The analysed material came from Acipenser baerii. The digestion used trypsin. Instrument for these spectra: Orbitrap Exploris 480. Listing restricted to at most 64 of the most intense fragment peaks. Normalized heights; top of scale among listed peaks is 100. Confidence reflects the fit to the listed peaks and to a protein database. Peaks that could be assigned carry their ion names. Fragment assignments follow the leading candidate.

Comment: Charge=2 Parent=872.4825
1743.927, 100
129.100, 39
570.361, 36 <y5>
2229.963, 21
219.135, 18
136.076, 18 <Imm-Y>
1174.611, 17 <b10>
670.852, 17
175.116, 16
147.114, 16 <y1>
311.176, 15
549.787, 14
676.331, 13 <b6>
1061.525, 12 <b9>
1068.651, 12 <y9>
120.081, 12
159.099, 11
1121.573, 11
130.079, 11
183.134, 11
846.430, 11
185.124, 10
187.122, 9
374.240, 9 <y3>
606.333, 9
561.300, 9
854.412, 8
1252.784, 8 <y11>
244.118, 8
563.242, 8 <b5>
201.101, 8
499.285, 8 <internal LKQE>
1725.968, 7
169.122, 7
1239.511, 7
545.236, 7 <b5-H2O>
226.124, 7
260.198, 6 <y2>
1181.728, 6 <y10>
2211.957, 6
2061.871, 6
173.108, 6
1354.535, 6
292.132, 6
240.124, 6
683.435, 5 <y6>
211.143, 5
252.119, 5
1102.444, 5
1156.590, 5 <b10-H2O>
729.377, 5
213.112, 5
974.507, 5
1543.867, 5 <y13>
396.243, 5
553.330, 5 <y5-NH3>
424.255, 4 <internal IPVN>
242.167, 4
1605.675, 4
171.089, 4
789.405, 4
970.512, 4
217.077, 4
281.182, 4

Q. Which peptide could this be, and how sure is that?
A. {"EAYQALKQEIPVNIK": 0.99}

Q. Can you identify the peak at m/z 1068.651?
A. The ion at m/z 1068.651 is y9, corresponding to the last 9 residues (KQEIPVNIK), charge 1+.

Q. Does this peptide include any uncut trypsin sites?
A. Count: 1. Location: after K7.

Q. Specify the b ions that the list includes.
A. b5, b6, b9 and b10.